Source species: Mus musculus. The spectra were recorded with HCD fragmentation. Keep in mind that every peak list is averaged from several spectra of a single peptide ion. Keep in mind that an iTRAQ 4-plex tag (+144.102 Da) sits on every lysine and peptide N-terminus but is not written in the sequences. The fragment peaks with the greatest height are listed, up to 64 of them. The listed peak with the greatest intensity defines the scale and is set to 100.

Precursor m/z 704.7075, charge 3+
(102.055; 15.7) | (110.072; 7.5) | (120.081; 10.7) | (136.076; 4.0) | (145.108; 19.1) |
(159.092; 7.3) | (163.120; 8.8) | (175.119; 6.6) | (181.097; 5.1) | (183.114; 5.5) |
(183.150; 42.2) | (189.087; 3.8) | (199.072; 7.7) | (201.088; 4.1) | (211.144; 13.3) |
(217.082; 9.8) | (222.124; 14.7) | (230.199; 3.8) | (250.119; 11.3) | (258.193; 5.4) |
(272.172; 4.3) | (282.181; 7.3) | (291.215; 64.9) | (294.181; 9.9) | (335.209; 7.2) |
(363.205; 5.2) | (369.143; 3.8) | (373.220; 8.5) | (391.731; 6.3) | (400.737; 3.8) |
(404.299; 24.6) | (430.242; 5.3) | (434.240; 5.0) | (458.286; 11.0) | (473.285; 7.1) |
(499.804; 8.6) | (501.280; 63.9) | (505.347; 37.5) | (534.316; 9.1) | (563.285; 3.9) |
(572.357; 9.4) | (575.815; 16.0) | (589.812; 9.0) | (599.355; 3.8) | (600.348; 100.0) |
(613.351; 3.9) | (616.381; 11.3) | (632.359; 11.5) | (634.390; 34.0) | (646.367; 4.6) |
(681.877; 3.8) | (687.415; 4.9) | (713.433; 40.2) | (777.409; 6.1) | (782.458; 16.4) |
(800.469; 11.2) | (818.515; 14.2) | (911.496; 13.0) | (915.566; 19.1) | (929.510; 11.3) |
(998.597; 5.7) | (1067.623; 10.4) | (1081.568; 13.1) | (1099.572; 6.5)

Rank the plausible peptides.
#1 IDGAVISEST[Phospho]PIAETIK [probable]
#2 IDGAVISES[Phospho]TPIAETIK [unlikely]

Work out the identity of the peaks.
291.215 -> y1, 404.299 -> y2, 505.347 -> y3, 634.390 -> y4, 818.515 -> y6, 915.566 -> y7, 458.286 -> y7^2, 258.193 -> b1, 373.220 -> b2, 430.242 -> b3, 501.280 -> b4, 600.348 -> b5, 713.433 -> b6, 800.469 -> b7, 929.510 -> b8, 616.381 -> y4-H2O, 687.415 -> y5-H2O, 998.597 -> y8-H3PO4, 499.804 -> y8-H3PO4^2, 782.458 -> b7-H2O, 911.496 -> b8-H2O, 1099.572 -> b10-H3PO4, 230.199 -> a1, 473.285 -> a4, 572.357 -> a5, 183.150 -> int PI-CO, 189.087 -> int SE-CO, 199.072 -> int SE-H2O, 201.088 -> int AE, 211.144 -> int PI, 217.082 -> int SE, 282.181 -> int PIA, 102.055 -> Imm-E, 145.108 -> cleaved tag

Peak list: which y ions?
y1, y2, y3, y4, y6 and y7.

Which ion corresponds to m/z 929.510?
What appears at m/z 929.510 is b8, namely the first 8 residues (IDGAVISE), charge 1+.